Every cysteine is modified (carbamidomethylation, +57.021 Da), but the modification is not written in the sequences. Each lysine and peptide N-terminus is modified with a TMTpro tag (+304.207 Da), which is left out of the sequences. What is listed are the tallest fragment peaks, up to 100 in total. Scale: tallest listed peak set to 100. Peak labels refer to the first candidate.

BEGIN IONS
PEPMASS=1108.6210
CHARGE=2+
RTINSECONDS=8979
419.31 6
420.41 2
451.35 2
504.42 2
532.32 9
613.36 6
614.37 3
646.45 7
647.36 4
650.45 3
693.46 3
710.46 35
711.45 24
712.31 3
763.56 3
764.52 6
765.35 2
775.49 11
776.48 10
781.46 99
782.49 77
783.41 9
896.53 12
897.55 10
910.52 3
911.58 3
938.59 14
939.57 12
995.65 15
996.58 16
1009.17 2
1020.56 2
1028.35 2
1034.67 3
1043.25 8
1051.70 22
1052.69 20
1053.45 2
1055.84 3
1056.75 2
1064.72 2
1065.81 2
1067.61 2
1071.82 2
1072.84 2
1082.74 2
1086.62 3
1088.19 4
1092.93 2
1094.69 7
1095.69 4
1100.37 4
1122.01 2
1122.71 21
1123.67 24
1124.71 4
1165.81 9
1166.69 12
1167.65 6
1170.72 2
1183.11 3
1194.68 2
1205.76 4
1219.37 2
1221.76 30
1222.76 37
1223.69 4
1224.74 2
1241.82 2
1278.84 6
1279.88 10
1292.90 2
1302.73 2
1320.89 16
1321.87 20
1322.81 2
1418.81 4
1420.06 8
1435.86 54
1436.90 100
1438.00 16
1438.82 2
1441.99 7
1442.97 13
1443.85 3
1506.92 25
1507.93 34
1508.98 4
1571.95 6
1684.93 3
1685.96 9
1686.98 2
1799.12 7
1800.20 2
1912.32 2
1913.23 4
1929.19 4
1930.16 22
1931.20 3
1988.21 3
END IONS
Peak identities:
b1: 419.31
a2: 504.42
b2: 532.32
y5: 613.36
y5 13C: 614.37
b3: 646.45
b3 13C: 647.36
y6-NH3: 693.46
y6: 710.46
y7-H2O: 763.56
y7-NH3: 764.52
y7-NH3 13C: 765.35
b4: 775.49
y7: 781.46
y8: 896.53
a5: 910.52
b5: 938.59
y9: 995.65
b6-NH3: 1034.67
b6: 1051.70
b7: 1122.71
y11: 1165.81
b8: 1221.76
y12: 1278.84
b9-H2O: 1302.73
b9: 1320.89
b10-NH3: 1418.81
b10: 1435.86
y13: 1441.99
b11: 1506.92
y15: 1684.93
b15: 1929.19
Peptide candidates:
* NINEYLAVVDAPPLDLR - near certain
Modifications: only the fixed ones | Share of listed intensity explained: 41% | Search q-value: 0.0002 | Protein's organism: Homo sapiens | Stretches of unproven order: P13-D15, L16-R17

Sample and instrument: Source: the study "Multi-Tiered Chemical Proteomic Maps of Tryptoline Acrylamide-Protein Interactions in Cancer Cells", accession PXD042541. The biological material was derived from Homo sapiens. Human cancer cells treated with alkynylated stereoprobes; labelled proteins enriched and analysed by multiplexed chemoproteomic LC-MS/MS on Orbitrap Fusion/Eclipse. Sample details: strain: Ramos; material: cells. Digestion enzyme: trypsin. Fragmentation = CID. Expect fragment mass errors of up to 0.5 m/z.